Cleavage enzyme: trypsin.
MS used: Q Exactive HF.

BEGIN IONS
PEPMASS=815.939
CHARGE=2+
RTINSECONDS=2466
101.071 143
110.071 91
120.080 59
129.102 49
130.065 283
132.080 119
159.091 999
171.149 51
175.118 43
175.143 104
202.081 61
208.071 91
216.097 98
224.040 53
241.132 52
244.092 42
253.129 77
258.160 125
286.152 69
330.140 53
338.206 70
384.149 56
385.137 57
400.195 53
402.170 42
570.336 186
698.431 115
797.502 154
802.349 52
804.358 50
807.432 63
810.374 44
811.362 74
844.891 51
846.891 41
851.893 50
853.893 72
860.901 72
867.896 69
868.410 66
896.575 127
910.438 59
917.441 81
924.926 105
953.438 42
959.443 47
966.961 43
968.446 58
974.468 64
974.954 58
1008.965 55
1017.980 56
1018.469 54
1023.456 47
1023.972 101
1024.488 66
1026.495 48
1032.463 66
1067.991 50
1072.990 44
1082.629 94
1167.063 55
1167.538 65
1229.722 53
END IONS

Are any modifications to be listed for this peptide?
None.

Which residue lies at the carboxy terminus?
R = arginine.

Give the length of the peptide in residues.
14 residues.

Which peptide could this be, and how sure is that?
QDSAFWVVKPQIGR, 0.99

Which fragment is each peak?
a1 101.071, immonium F 120.080, immonium W 159.091, y1 175.118, a2 216.097, b2 244.092, b4-18 384.149, b4-17 385.137, b4 402.170, y5 570.336, y6 698.431, y7 797.502, p-17^2 807.432, y8 896.575, y9 1082.629, y10 1229.722

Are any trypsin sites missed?
Count: 0.

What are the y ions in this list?
y1, y5, y6, y7, y8, y9 and y10.

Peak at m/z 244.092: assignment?
mz=244.092; ion=b2; description=the first 2 residues (QD), charge 1+